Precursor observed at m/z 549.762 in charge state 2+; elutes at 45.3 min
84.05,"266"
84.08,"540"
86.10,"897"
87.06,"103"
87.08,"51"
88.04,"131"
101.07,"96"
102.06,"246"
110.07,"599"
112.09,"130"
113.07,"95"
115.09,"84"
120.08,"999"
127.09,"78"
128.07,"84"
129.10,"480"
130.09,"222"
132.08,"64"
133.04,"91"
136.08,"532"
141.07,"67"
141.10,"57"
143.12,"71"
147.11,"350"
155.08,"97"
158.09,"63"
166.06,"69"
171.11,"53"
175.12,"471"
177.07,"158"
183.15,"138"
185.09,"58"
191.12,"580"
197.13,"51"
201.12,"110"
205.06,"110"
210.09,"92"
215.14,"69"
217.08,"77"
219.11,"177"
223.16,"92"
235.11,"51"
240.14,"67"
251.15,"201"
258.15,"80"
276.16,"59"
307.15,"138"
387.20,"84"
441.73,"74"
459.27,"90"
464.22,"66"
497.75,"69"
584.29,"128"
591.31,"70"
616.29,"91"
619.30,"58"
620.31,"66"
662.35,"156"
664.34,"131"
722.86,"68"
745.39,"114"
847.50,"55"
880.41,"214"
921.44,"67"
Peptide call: AFSEISGMEK, almost certain, 99%
Modifications: none | Intensity explained: 48% | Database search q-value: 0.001 | Order not shown by the fragments: A1-F2, S3-E4, I5-S6, G7-M8
Interpreted peaks:
120.08 → immonium F
86.10 → immonium L/I
191.12 → a2
84.08 → immonium K-NH3
129.10 → y1-H2O
147.11 → y1
84.05 → immonium E-H2O
102.06 → immonium E
130.09 → y1-NH3
880.41 → y8
219.11 → b2
664.34 → y6
258.15 → y2-H2O
464.22 → y4
276.16 → y2

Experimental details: The sample material stems from Homo sapiens. Proteolysis: trypsin. For these spectra the fragmentation method was HCD.